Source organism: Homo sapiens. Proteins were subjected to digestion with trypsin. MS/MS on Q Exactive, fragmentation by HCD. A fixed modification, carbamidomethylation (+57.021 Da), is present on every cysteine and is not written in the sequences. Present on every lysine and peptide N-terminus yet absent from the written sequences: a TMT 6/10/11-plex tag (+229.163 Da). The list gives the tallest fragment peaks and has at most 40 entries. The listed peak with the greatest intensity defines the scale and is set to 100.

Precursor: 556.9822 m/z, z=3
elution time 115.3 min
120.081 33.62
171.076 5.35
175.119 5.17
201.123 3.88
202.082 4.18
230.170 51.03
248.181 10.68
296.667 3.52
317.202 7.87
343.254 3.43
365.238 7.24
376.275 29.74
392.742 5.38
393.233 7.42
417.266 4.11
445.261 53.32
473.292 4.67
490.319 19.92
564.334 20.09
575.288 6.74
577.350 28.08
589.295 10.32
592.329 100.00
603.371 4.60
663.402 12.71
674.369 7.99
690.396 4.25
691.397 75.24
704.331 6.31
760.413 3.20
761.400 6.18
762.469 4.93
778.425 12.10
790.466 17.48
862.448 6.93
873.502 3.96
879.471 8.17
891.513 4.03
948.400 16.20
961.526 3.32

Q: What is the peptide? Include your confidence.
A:
- SQFVVTSNSNK [near certain]

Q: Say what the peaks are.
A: y1+ +K = 376.275 | y2+ +N = 490.319 | y3+ +S = 577.350 | y5+ +SN = 778.425 | y6+ +T = 879.471 | b1+ +S = 317.202 | b2+ +Q = 445.261 | b3+ +F = 592.329 | b4+ +V = 691.397 | b5+ +V = 790.466 | b6+ +T = 891.513 | y2-NH3+ = 473.292 | y5-H2O+ = 760.413 | y5-NH3+ = 761.400 | y6-NH3+ = 862.448 | b4-NH3+ = 674.369 | b6-H2O+ = 873.502 | b7-NH3+ = 961.526 | a2+ = 417.266 | a3+ = 564.334 | a4+ = 663.402 | a5+ = 762.469 | int. VT = 201.123 | int. SN = 202.082 | imm. F = 120.081 | cleaved tag = 230.170

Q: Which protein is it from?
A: Suppressor of tumorigenicity 14 protein (ST14, Q9Y5Y6), residues 414 to 424.

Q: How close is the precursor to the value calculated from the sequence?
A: Compared with the calculated m/z (556.9822), the error amounts to 0.0 ppm.